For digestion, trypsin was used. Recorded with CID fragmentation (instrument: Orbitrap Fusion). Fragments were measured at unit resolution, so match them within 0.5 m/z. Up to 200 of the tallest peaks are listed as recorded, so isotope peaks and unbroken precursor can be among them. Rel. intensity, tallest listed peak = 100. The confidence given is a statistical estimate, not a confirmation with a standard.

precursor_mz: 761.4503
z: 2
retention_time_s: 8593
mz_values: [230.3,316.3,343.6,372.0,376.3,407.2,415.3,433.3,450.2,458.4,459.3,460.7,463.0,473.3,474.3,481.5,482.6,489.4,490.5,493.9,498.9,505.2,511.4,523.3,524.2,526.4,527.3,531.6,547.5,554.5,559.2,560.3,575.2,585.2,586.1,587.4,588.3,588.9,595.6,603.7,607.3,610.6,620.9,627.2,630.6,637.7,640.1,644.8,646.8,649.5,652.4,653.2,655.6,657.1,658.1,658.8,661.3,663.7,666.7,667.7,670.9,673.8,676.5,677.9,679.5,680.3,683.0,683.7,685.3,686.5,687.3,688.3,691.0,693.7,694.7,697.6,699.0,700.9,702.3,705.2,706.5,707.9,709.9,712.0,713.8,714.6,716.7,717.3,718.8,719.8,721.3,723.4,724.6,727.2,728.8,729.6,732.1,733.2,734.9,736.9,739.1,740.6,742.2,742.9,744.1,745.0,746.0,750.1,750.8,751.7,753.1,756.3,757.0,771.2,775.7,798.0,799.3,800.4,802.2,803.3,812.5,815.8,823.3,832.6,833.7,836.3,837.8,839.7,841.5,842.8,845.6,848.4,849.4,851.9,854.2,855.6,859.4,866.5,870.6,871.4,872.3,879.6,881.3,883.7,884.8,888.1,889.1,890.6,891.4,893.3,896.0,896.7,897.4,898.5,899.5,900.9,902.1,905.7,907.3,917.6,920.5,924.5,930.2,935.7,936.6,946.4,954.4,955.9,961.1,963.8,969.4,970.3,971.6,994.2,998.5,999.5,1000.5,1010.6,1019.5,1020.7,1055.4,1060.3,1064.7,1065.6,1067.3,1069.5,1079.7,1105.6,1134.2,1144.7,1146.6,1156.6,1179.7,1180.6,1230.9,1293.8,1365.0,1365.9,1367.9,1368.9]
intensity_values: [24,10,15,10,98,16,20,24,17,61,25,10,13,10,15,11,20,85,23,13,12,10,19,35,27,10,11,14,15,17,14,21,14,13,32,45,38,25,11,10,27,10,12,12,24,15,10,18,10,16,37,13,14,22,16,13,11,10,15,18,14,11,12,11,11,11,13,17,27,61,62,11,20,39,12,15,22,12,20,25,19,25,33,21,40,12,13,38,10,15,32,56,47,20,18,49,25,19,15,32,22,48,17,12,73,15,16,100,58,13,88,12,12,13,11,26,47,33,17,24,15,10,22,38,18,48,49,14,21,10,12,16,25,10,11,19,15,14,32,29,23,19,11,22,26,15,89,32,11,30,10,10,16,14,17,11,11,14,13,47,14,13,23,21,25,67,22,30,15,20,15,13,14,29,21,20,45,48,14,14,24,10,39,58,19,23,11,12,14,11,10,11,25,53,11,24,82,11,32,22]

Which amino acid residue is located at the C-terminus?
That is lysine (K).

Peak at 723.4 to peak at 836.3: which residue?
For a gap of 112.9, the match is leucine or isoleucine (L/I), with residue mass 113.1.

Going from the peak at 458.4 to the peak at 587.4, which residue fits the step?
The two peaks differ by 129.0; this matches glutamate (E), residue mass 129.0.

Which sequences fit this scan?
[TMT6plex]-LDEVLAEFK[TMT6plex]
Reliability: 0.99

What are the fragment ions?
376.3 is y1; 458.4 is b2; 459.3 is b2 isotope; 523.3 is y2; 587.4 is b3; 652.4 is y3; 653.2 is y3 isotope; 686.5 is b4; 723.4 is y4; 836.3 is y5; 870.6 is b6; 935.7 is y6; 1064.7 is y7; 1146.6 is b8; 1179.7 is y8

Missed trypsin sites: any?
Missed cleavages: none.

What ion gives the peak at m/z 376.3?
Ion y1 is the peak at m/z 376.3: the last residue (K), charge 1+.

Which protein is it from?
Metal transporter cnnm-1 (PAPYR_5987, A0ABQ8UGC5), residues 352 to 360.

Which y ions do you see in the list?
y1, y2, y3, y4, y5, y6, y7 and y8.